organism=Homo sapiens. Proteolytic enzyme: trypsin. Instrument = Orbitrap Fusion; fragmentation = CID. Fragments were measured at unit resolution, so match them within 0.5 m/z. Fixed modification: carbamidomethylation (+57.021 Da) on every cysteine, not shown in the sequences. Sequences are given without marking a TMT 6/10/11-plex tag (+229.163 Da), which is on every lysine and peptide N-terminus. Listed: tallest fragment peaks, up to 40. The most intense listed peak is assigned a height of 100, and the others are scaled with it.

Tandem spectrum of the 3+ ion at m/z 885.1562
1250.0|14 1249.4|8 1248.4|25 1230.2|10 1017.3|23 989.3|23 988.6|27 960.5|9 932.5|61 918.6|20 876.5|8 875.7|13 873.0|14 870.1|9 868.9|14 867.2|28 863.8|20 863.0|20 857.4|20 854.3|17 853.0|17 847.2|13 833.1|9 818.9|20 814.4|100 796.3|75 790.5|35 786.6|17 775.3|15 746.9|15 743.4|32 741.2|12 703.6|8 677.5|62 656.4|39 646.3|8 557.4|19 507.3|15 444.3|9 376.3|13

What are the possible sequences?
- KSSGAGGGSGSGGSGSGGLIGLMK - very high

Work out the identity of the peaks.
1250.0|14[?] 1249.4|8[?] 1248.4|25[?] 1230.2|10[?] 1017.3|23[?] 989.3|23[b20^2] 988.6|27[?] 960.5|9[y7] 932.5|61[b19^2] 918.6|20[y20^2 or a6] 876.5|8[?] 875.7|13[?] 873.0|14[?] 870.1|9[?] 868.9|14[?] 867.2|28[b18-H2O^2] 863.8|20[?] 863.0|20[?] 857.4|20[?] 854.3|17[y18^2] 853.0|17[?] 847.2|13[b17^2] 833.1|9[?] 818.9|20[b16^2] 814.4|100[?] 796.3|75[?] 790.5|35[y5] 786.6|17[?] 775.3|15[b15^2] 746.9|15[b14^2] 743.4|32[b3-H2O] 741.2|12[?] 703.6|8[b13^2] 677.5|62[y4] 656.4|39[b2-H2O] 646.3|8[?] 557.4|19[?] 507.3|15[y2] 444.3|9[?] 376.3|13[y1]

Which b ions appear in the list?
b13, b14, b15, b16, b17, b19 and b20.

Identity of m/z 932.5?
m/z 932.5 is b19^2: the first 19 residues (KSSGAGGGSGSGGSGSGGL), charge 2+.

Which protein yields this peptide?
E3 ubiquitin-protein ligase CBL (CBL, P22681), residues 7 to 30.